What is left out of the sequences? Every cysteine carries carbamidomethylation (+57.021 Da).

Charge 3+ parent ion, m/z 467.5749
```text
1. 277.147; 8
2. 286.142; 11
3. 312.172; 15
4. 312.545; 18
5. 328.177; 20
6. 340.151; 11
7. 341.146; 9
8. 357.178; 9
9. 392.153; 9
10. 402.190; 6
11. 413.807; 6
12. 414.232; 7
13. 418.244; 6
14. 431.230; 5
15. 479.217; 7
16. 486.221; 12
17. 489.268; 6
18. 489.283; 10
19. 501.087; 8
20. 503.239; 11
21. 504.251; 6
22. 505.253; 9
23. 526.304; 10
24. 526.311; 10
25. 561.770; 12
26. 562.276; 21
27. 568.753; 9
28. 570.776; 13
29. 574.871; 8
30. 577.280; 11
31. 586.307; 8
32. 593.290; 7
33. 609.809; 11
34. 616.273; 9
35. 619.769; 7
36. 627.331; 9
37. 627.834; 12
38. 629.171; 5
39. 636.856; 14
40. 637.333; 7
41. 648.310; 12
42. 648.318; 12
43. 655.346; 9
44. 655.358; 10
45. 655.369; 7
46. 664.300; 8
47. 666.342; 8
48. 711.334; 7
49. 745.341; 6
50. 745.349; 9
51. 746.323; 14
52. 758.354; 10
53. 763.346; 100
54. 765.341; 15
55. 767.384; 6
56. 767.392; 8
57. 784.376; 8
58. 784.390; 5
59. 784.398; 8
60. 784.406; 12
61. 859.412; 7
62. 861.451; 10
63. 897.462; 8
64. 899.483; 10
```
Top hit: FLQDLEELTHR, firm
Error: -4.8 ppm
Cleavages seen: 7 of 10
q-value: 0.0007
Protein match: Disease resistance R13L4/SHOC-2-like LRR domain-containing protein (NEF87_000240, A0ABY6HKN5)
Location: 20-30
Species: Candidatus Lokiarchaeum
Residues whose order the peaks leave open: Q3-D4, L8-T9, H10-R11
Ion assignments: 312.172 = y_2 | 526.311 = y_4 | 655.346 = y_5 | 328.177 = y_5^2 | 784.398 = y_6 | 897.462 = y_7 | 570.776 = y_9^2 | 627.331 = y_10^2 | 504.251 = b_4 | 637.333 = y_5-H2O | 561.770 = y_9-H2O^2 | 562.276 = y_9-NH3^2 | 627.834 = y_10^2 M+1

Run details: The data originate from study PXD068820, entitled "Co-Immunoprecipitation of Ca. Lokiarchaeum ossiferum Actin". Origin (species): Candidatus Lokiarchaeum ossiferum. The study asks which proteins interact with the archaeal actin homologue (Lokiactin) in the Asgard archaeon Candidatus Lokiarchaeum ossiferum, as part of work on actin-dependent protrusion dynamics and crawling motility. Formaldehyde-crosslinked enrichment cultures were lysed, and Lokiactin complexes were immunoprecipitated with an anti-Lokiactin antibody, with IgG beads as the negative control, in replicate pull-downs. Experimental condition: material: formaldehyde-crosslinked cell lysate; treatment: anti-Lokiactin antibody pull-down; extract: immunoprecipitation, on-bead digest. Digestion protease: trypsin. MS instrument: timsTOF HT.